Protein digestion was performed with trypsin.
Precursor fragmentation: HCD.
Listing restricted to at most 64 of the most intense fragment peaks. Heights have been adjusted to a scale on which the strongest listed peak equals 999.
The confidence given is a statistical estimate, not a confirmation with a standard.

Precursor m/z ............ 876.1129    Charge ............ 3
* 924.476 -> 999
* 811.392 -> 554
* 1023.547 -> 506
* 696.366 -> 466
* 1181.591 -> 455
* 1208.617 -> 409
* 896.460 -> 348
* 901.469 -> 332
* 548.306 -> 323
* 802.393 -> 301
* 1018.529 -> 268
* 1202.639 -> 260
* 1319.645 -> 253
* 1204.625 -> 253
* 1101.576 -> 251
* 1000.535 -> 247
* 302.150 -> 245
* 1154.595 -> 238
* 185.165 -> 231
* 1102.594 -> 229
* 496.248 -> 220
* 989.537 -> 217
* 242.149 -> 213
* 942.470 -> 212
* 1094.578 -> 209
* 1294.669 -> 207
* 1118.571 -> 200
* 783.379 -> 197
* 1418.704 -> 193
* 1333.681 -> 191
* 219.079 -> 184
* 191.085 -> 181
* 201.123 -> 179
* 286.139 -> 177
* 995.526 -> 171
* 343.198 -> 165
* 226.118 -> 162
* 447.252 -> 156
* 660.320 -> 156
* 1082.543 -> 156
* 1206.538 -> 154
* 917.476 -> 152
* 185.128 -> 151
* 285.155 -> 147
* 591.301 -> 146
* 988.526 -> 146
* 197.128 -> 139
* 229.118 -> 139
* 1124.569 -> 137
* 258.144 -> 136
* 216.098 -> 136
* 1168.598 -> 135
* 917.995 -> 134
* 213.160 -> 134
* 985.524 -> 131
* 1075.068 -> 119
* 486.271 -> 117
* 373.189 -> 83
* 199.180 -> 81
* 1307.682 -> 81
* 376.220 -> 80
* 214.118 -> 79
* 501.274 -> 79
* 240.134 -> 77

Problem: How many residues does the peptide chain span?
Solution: Number of residues: 25.

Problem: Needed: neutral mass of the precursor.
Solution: 2625.317 Da, found by subtracting 1.00728 from the m/z and multiplying the difference by 3.

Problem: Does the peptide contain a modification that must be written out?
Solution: No modifications to list.

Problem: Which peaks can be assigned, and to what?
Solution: 496.248: y4, 696.366: y6 +SL, 811.392: y7 +D, 924.476: y8 +I, 1023.547: y9 +V, 1094.578: y10 +A, 1208.617: y11 +N, 1307.682: y12 +V, 1018.529: y19²⁺, 1075.068: y20²⁺ +L, 1118.571: y21²⁺ +S, 1204.625: y23²⁺ +TA, 219.079: b2 +SM, 1206.538: b12, 1319.645: b13 +L, 660.320: b13²⁺, 1418.704: b14 +V, 802.393: b16²⁺ +NA, 191.085: a2, 185.128: int(AL), 185.165: int(LV-CO), 201.123: int(SL), 213.160: int(LV), 214.118: int(VN), 229.118: int(ID), 285.155: int(VNA)

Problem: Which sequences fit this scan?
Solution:
- SMTASLSDARDALVNAVIDSLSAYR [99%]

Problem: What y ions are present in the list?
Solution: y4, y6, y7, y8, y9, y10, y11, y12, y19, y20, y21 and y23.

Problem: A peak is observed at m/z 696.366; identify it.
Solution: m/z 696.366 represents y6, namely the last 6 residues (SLSAYR), charge 1+.